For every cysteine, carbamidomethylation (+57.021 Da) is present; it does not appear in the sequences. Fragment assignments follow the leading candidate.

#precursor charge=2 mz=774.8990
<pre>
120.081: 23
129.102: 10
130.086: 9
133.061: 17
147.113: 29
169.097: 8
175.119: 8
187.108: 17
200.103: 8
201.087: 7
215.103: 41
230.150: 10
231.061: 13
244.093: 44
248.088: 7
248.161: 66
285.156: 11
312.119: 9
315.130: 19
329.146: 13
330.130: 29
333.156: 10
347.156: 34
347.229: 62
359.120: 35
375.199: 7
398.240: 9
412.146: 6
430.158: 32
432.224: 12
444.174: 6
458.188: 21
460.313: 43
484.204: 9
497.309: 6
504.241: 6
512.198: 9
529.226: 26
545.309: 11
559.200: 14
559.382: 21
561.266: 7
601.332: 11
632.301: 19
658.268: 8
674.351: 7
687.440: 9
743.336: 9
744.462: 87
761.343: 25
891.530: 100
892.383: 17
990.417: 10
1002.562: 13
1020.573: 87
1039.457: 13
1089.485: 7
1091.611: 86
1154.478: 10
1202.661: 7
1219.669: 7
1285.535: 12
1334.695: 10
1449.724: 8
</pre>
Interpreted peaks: [(120.081, "imm F"), (129.102, "y1-18"), (130.086, "y1-17"), (147.113, "y1"), (187.108, "a2"), (200.103, "internal-QA"), (201.087, "internal-AE"), (215.103, "b2"), (230.150, "y2-18"), (231.061, "internal-DD"), (244.093, "internal-DQ"), (248.161, "y2"), (285.156, "internal-GQV"), (312.119, "b3-18"), (315.130, "internal-DQA"), (329.146, "internal-QAE"), (330.130, "b3"), (333.156, "internal-FGQ"), (347.229, "y3"), (359.120, "internal-DDQ"), (398.240, "internal-GQVI"), (430.158, "internal-DDQA"), (432.224, "internal-FGQV"), (444.174, "internal-DQAE"), (458.188, "b4"), (460.313, "y4"), (512.198, "b5-17"), (529.226, "b5"), (559.382, "y5"), (601.332, "y11-18^2"), (658.268, "b6"), (687.440, "y6"), (744.462, "y7"), (891.530, "y8"), (990.417, "b9"), (1002.562, "y9-18"), (1020.573, "y9"), (1089.485, "b10"), (1091.611, "y10"), (1219.669, "y11"), (1334.695, "y12"), (1449.724, "y13")]
Potential peptides:
1. VDDQAEFGQVIVTK [high]
Modifications: none
Calculated monoisotopic mass: 1547.7831 Da
Matched intensity: 81%
Cleavages seen: 13 of 13
Species: Synechocystis sp.
Looks chimeric with: LGEVHEGESTMDFMEQEAER [z=3] - y1 175.119, y3 375.199, y4 504.241, y5 632.301, y6 761.343, y7 892.383, y8 1039.457, y9 1154.478, b12 1285.535

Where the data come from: Species sampled: Synechocystis sp. PCC 6803 substr. GT-I. The study asks why oscillating transcription under day-night cycles does not translate into oscillating protein levels in cyanobacteria. Synechocystis sp. PCC 6803 was grown in a turbidostat photobioreactor under an artificial sinusoidal day-night light regime and sampled at five diurnal time points in duplicate. The runs are the shotgun proteomics layer of a transcriptome, translatome and proteome comparison. Experimental condition: strain: PCC 6803 substrain GT-I; material: cells; medium: BG-11; setting: turbidostat photobioreactor, artificial day-night light regime, 7% CO2. Digestion of the proteins employed trypsin. Acquired on Q Exactive HF with HCD.